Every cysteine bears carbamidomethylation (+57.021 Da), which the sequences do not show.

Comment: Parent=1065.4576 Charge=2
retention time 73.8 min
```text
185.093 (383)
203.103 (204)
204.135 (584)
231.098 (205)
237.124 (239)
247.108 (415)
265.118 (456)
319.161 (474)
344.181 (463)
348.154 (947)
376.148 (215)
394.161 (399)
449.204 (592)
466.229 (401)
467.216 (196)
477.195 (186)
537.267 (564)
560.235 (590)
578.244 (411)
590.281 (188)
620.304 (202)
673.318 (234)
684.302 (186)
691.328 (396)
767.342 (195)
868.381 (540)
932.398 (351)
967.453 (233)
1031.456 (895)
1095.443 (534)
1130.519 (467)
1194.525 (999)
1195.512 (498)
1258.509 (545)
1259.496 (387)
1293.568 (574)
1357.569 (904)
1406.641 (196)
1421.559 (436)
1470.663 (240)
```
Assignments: 204.135 y2 +GK, 319.161 y3 +D, 466.229 y4 +F, 537.267 y5 +A, 684.302 y6 +M[+15.9949], 1095.443 y9 +YTM[+15.9949], 1258.509 y10 +Y, 1421.559 y11 +Y, 203.103 b2 +TT, 467.216 b4 +YT, 620.304 y6-CH4SO, 767.342 y7-CH4SO, 868.381 y8-CH4SO, 1031.456 y9-CH4SO, 1357.569 y11-CH4SO, 1470.663 y12-CH4SO, 185.093 b2-H2O, 348.154 b3-H2O, 449.204 b4-H2O, 578.244 b5-H2O, 691.328 b6-H2O, 231.098 int(TE), 237.124 int(TY-CO), 247.108 int(TY-H2O), 265.118 int(TY), 344.181 int(TEL), 376.148 int(YTE-H2O), 394.161 int(YTE)
Best match: TTYTELYYYTM[+15.9949]M[+15.9949]AFDGK
Conf.: confident
Modifications: oxidation on M11 and oxidation on M12; Elemental formula: C97H136N18O32S2; Share of listed intensity explained: 71%; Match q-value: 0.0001; Residues whose order the peaks leave open: Y3-T4, E5-L6, Y9-M11, G16-K17

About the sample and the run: Organism: Drosophila melanogaster. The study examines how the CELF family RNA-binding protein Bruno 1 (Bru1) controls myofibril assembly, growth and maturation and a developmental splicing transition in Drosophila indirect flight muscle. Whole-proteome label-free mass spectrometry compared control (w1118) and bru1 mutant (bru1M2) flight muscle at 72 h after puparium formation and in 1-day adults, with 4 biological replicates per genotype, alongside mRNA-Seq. Conditions of this sample: material: flight muscle. The proteins had been digested by trypsin. Acquisition details: instrument Q Exactive HF, fragmentation HCD.